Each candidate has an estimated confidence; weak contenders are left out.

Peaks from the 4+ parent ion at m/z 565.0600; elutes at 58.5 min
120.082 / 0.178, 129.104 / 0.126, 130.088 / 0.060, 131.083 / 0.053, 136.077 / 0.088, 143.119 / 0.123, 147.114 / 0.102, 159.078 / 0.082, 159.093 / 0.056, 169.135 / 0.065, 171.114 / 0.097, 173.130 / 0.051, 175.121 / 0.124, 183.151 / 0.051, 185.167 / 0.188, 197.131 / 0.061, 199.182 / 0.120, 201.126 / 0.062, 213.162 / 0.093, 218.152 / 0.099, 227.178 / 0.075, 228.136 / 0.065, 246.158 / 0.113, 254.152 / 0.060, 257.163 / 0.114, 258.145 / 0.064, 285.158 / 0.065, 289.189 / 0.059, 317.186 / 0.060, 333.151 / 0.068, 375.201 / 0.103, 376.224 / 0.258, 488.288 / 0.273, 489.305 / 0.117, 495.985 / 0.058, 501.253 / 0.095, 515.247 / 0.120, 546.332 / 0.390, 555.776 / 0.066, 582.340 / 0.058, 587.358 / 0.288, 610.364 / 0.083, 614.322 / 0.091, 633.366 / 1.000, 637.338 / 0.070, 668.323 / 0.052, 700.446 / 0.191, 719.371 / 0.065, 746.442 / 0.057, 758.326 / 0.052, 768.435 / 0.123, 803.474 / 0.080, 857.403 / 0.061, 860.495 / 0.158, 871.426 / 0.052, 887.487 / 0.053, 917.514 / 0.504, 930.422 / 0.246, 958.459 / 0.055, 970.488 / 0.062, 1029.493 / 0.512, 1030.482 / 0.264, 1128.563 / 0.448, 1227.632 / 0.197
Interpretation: ASIAGHMFDVVVIGGGISGLSAAK
Match probability: 0.99
Runners-up: n/a
Mods: none; Chemical formula: C100H165N27O30S; Calculated mass: 2256.1936 Da; Precursor error: +7.6 ppm; Matched intensity: 66%; Protein match: Amine oxidase [flavin-containing] A (MAOA, P21397); Location: 7-30; Species: Homo sapiens; Measured neutral mass: 2256.211 Da; Order taken from the database: A1-S2, I3-M7, F8-D9
Peak assignments:
120.082 / 0.178 <F immonium>, 129.104 / 0.126 <y1-H2O>, 130.088 / 0.060 <y1-NH3>, 131.083 / 0.053 <a2>, 136.077 / 0.088 <?>, 143.119 / 0.123 <internal IG-CO>, 147.114 / 0.102 <y1>, 159.078 / 0.082 <b2>, 159.093 / 0.056 <?>, 169.135 / 0.065 <?>, 171.114 / 0.097 <internal IG>, 173.130 / 0.051 <?>, 175.121 / 0.124 <?>, 183.151 / 0.051 <?>, 185.167 / 0.188 <internal VI-CO>, 197.131 / 0.061 <?>, 199.182 / 0.120 <?>, 201.126 / 0.062 <y2-NH3>, 213.162 / 0.093 <internal VI>, 218.152 / 0.099 <y2>, 227.178 / 0.075 <?>, 228.136 / 0.065 <internal IGG>, 246.158 / 0.113 <?>, 254.152 / 0.060 <b3-H2O>, 257.163 / 0.114 <?>, 258.145 / 0.064 <internal GIS>, 285.158 / 0.065 <internal IGGG>, 289.189 / 0.059 <y3>, 317.186 / 0.060 <y7 2+>, 333.151 / 0.068 <?>, 375.201 / 0.103 <?>, 376.224 / 0.258 <y4>, 488.288 / 0.273 <?>, 489.305 / 0.117 <y5>, 495.985 / 0.058 <?>, 501.253 / 0.095 <?>, 515.247 / 0.120 <b10 2+>, 546.332 / 0.390 <y6>, 555.776 / 0.066 <b11-H2O 2+>, 582.340 / 0.058 <?>, 587.358 / 0.288 <?>, 610.364 / 0.083 <?>, 614.322 / 0.091 <b12 2+>, 633.366 / 1.000 <y7>, 637.338 / 0.070 <?>, 668.323 / 0.052 <b7>, 700.446 / 0.191 <?>, 719.371 / 0.065 <?>, 746.442 / 0.057 <y8>, 758.326 / 0.052 <?>, 768.435 / 0.123 <?>, 803.474 / 0.080 <y9>, 857.403 / 0.061 <?>, 860.495 / 0.158 <y10>, 871.426 / 0.052 <?>, 887.487 / 0.053 <?>, 917.514 / 0.504 <y11>, 930.422 / 0.246 <b9>, 958.459 / 0.055 <?>, 970.488 / 0.062 <?>, 1029.493 / 0.512 <b10>, 1030.482 / 0.264 <?>, 1128.563 / 0.448 <b11>, 1227.632 / 0.197 <b12>

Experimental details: The sample comes from Homo sapiens. The protease here was trypsin. Peptides were fragmented with HCD.